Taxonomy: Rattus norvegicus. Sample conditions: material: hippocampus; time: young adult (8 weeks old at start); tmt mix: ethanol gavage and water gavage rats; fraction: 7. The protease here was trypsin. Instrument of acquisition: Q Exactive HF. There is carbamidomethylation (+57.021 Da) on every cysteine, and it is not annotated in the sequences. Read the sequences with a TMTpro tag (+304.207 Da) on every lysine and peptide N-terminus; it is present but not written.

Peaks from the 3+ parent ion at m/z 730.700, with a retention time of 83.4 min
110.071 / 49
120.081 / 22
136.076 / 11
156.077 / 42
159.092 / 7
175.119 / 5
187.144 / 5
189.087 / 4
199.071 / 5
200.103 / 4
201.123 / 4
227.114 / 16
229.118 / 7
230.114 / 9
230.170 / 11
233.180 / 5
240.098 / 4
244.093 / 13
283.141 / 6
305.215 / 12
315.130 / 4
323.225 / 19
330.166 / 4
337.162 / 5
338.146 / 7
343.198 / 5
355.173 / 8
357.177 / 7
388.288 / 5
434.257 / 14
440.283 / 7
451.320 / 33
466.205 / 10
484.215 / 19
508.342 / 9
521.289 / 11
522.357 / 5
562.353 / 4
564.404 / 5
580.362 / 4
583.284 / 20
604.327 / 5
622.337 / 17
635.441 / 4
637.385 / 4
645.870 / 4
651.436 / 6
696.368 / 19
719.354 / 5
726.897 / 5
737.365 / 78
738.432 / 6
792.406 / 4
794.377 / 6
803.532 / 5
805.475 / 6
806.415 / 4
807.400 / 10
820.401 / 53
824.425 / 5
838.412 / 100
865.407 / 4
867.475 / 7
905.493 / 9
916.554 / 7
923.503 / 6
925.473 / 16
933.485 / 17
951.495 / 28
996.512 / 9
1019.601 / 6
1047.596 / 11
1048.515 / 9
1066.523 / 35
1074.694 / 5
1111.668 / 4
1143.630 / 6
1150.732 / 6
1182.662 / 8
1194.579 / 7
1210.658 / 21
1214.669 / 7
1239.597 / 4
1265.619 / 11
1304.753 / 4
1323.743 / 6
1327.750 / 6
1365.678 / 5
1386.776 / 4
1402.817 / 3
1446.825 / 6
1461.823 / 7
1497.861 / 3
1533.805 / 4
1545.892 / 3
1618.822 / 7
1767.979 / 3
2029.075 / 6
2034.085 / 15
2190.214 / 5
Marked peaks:
y1 156.08
y2 227.11
y3 355.17
y4 484.22
y5 583.28
y6 696.37
y7 824.43
y8 925.47
y9 996.51
y11 1239.60
b1 434.26
b2 521.29
b3 622.34
b4 737.37
b5 838.41
b6 951.50
b7 1066.52
b8 1194.58
b9 1265.62
y3-H2O 337.16
y3-NH3 338.15
y4-H2O 466.21
y5-H2O++ 283.14
y7-H2O 806.42
y7-NH3 807.40
b3-H2O 604.33
b4-H2O 719.35
b5-H2O 820.40
b6-H2O 933.49
b7-H2O 1048.52
a6 923.50
ST internal 189.09
QA internal 200.10
ID-CO internal 201.12
ID internal 229.12
TQ internal 230.11
DQ internal 244.09
DQA internal 315.13
DTI internal 330.17
TQL internal 343.20
IDQ internal 357.18
imm. H 110.07
intact tag 305.22
Potential peptides:
1. ESTDTIDQATQLVEQAH	very high, 99%
Chemical formula: C85[13C]7H149N23[15N]2O36
Intensity explained: 64%
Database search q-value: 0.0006
Observed mass: 2189.078 Da